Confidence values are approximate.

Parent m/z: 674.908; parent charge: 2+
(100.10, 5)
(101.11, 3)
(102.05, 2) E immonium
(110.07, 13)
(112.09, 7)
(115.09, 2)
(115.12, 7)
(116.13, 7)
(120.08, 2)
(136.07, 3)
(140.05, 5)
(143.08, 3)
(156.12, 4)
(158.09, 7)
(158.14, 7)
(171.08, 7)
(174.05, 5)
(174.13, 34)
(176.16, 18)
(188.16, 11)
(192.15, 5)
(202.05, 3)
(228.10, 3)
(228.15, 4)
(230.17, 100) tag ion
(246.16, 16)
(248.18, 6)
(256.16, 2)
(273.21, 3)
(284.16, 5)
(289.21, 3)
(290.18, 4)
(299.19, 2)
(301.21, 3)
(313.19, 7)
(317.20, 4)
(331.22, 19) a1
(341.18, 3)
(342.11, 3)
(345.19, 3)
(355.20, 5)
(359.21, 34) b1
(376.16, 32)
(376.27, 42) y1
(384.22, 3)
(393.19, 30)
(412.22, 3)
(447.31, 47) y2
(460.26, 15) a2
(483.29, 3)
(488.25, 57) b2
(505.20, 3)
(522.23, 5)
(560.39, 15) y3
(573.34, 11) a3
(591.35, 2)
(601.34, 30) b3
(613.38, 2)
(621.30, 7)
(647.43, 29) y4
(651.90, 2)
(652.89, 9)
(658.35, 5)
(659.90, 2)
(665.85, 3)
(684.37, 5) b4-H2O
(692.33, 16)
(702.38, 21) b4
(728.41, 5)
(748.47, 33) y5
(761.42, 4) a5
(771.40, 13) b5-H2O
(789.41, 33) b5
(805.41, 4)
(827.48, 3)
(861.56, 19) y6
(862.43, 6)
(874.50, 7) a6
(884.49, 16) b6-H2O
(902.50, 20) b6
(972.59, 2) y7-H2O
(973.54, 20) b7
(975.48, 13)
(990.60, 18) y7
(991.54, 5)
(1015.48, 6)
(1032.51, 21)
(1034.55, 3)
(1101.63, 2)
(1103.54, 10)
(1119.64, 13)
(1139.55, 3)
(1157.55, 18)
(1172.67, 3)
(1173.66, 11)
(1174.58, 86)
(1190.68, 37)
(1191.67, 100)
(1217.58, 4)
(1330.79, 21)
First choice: (+229.16)-EELTSIAK(+229.16) (0.99)
Modified residues: a TMT 6/10/11-plex tag on the N-terminus and a TMT 6/10/11-plex tag on K8
Chemical formula: C54[13C]8H107N11[15N]2O19
Explained intensity: 45%
Backbone bonds with an ion: 7 of 7
Stretches of unproven order: none

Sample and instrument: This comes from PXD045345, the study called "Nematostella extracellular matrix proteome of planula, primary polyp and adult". The sample comes from Nematostella vectensis. The sample: material: decellularized mesoglea (extracellular matrix). Proteolytic enzyme: trypsin. Source instrument: Q Exactive.